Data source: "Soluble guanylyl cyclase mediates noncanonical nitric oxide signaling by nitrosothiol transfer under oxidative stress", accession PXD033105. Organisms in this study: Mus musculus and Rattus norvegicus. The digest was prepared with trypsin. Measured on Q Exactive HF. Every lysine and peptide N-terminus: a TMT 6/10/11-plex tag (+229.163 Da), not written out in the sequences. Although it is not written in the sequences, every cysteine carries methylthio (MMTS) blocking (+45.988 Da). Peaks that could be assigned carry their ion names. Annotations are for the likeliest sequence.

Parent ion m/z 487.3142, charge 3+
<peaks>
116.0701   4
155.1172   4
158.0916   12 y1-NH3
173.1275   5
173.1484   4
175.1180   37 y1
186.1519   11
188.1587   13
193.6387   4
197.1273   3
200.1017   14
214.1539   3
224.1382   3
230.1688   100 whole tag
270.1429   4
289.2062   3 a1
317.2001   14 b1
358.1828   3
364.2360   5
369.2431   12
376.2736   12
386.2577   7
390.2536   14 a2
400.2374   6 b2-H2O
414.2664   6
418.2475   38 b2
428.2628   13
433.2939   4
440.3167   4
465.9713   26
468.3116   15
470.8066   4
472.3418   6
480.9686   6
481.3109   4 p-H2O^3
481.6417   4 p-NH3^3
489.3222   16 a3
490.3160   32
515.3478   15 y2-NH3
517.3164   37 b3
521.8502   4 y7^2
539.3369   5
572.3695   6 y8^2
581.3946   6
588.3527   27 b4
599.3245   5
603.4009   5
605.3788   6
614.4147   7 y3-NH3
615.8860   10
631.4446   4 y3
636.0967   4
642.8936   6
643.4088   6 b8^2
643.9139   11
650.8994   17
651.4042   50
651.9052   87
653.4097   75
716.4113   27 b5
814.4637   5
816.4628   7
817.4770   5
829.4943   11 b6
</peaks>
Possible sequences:
- STVAQLVKR - firm
Molecular formula: C59[13C]8H120N16[15N]2O17
Theoretical neutral mass: 1458.9288 Da
Precursor mass error: -5.5 ppm
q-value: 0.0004
Observed mass: 1458.921 Da
Residues the ladder does not order: V7-K8